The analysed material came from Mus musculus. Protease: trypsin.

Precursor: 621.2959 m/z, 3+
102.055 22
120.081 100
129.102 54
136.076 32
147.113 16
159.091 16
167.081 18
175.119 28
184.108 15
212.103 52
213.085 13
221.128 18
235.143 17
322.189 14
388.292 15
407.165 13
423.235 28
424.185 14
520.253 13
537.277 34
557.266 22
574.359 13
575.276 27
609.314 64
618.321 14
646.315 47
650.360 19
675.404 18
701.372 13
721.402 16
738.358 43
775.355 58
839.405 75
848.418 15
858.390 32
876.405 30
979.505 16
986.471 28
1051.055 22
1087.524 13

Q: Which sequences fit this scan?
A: RSETTAETFTEWTFR
Reliability: 99%
Also possible: -

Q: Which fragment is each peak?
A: 102.06 -> Imm-E, 120.08 -> Imm-F, 159.09 -> Imm-W, 175.12 -> y1, 322.19 -> y2, 423.24 -> y3, 557.27 -> b5-H2O, 575.28 -> b5, 609.31 -> y4, 618.32 -> a6, 646.32 -> b6, 738.36 -> y5, 775.36 -> b7, 839.41 -> y6, 858.39 -> b8-H2O, 876.41 -> b8, 986.47 -> y7, 1087.52 -> y8

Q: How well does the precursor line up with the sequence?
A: The deviation from the calculated m/z of 621.2954 is +0.9 ppm.

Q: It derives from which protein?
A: Sodium channel regulatory subunit beta-1 (Scn1b, P97952), residues 46 to 60.

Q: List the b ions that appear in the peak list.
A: b5, b6, b7 and b8.